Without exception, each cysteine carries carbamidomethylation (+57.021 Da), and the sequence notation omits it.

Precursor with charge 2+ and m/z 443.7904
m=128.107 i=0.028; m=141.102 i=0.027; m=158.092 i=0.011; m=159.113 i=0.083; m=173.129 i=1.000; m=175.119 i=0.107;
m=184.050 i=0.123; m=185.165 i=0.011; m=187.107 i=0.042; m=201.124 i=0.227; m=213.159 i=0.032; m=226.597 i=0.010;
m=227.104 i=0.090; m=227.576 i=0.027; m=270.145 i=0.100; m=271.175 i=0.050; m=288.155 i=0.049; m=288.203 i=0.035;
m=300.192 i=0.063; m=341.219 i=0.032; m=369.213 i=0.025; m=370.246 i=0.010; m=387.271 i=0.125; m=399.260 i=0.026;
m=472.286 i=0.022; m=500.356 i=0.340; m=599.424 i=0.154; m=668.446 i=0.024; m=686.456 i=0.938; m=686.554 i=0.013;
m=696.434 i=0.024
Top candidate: SLSVLVLR, almost certain
Bond coverage: 6 of 7; Stretches of unproven order: S1-L2
Peak annotations: 158.09 = y1-NH3 | 159.11 = SV-CO internal | 173.13 = a2 | 175.12 = y1 | 185.17 = VL-CO internal | 187.11 = SV internal | 201.12 = b2 | 213.16 = VL internal | 270.15 = b3-H2O | 271.18 = y2-NH3 | 288.16 = b3 | 288.20 = y2 | 300.19 = LSV internal | 369.21 = b4-H2O | 370.25 = y3-NH3 | 387.27 = y3 | 399.26 = SVLV internal | 500.36 = y4 | 599.42 = y5 | 668.45 = y6-H2O | 686.46 = y6

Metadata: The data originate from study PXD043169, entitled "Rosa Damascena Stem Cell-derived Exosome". The sample is from Rosa x damascena. Experimental condition: material: stem cell-derived exosome; extract: SDS-PAGE in-gel tryptic digest. Enzyme used for proteolysis: trypsin. The measurements were made on Q Exactive.